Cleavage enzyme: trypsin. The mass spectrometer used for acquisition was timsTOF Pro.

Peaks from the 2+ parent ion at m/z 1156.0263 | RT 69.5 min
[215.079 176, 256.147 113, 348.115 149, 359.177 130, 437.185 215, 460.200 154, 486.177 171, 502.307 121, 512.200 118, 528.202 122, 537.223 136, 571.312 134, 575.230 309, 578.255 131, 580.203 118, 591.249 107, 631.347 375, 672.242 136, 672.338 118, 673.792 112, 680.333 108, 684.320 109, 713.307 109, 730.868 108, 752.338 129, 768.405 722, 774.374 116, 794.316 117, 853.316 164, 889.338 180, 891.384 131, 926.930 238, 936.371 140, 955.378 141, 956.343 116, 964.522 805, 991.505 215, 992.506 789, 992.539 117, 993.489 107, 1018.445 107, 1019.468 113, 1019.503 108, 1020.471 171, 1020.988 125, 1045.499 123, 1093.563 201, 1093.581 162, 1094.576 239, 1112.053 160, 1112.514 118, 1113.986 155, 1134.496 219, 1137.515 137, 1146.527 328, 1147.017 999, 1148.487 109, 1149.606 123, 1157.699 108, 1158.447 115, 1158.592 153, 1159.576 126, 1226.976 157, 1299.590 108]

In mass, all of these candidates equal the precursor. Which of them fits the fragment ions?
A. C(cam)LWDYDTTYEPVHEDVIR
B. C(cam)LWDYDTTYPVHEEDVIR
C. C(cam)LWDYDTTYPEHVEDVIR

A

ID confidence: near certain
Labelled peaks: {"460.20": "b3", "502.31": "y4", "575.23": "b4", "578.26": "int(PVHED)", "580.20": "int(WDYD)", "631.35": "y5", "768.41": "y6", "853.32": "b6", "936.37": "b7-H2O", "964.52": "y8", "1019.47": "y16^2+", "1093.56": "y9", "1094.58": "y9 isotope", "1147.02": "precursor-H2O^2+"}